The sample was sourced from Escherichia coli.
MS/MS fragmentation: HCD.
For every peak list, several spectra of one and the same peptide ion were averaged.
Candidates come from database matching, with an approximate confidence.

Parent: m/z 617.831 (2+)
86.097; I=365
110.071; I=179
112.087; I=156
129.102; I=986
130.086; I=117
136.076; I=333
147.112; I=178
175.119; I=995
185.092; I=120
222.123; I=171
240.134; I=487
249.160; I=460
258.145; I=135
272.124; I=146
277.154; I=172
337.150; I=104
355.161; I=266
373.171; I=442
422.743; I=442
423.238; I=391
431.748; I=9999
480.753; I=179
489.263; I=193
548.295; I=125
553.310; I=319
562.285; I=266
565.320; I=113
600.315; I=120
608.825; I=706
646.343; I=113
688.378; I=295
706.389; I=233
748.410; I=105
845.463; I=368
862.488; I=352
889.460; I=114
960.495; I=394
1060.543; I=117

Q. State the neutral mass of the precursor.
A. Mass (neutral) 1233.647 Da, computed as (m/z − 1.00728) × 2.

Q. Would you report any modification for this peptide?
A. Modifications to report: none.

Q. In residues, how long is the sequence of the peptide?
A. Residue count: 10.

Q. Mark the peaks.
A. {"175.12": "y1", "565.32": "y4", "862.49": "y7", "431.75": "y7++", "489.26": "y8++", "553.31": "y9++", "258.15": "b2", "373.17": "b3", "1060.54": "b9", "548.30": "y4-NH3", "748.41": "y6-NH3", "845.46": "y7-NH3", "422.74": "y7-H2O++", "423.24": "y7-NH3++", "960.50": "y8-NH3", "480.75": "y8-NH3++", "240.13": "b2-H2O", "355.16": "b3-H2O", "608.83": "parent-H2O++", "185.09": "internal-PS", "688.38": "internal-PSLSFR", "86.10": "immonium L/I", "112.09": "immonium R-NH3"}

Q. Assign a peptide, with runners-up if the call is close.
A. EKDPSLSFRR (confidence 0.99)

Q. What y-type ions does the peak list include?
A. y1, y4, y7, y8 and y9.

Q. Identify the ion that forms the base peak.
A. Ion y7++ is the peak at m/z 431.748: the last 7 residues (PSLSFRR), charge 2+.

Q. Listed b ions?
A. b2, b3 and b9.

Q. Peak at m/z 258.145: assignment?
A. mz=258.145; ion=b2; description=the first 2 residues (EK), charge 1+